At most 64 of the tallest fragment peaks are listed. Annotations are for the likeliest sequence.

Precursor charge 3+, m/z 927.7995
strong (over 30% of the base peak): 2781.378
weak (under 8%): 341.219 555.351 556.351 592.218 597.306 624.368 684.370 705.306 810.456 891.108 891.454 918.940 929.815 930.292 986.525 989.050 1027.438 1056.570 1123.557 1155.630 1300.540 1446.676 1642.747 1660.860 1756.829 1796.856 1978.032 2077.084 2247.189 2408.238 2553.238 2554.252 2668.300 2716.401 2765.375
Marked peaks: {"684.370": "y6", "1056.570": "y10", "1155.630": "y11", "1660.860": "y15", "2077.084": "y18", "2247.189": "y20", "2554.252": "y22", "2668.300": "y23", "592.218": "b5", "705.306": "b6", "1796.856": "b15", "2781.378": "parent"}
Plausible peptides:
#1 INM(ox)C(cam)GLTTK(hib)NLDYVATSIHEAVTK [speculative, 35%]

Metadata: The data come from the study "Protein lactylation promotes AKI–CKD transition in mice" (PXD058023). The sample originates from Mus musculus. Sample conditions: material: kidney. The digestion used trypsin. Mass spectrometer used: timsTOF Pro. These are deconvoluted peaks, so an ion of higher charge, the precursor included, can appear at its 1+ m/z.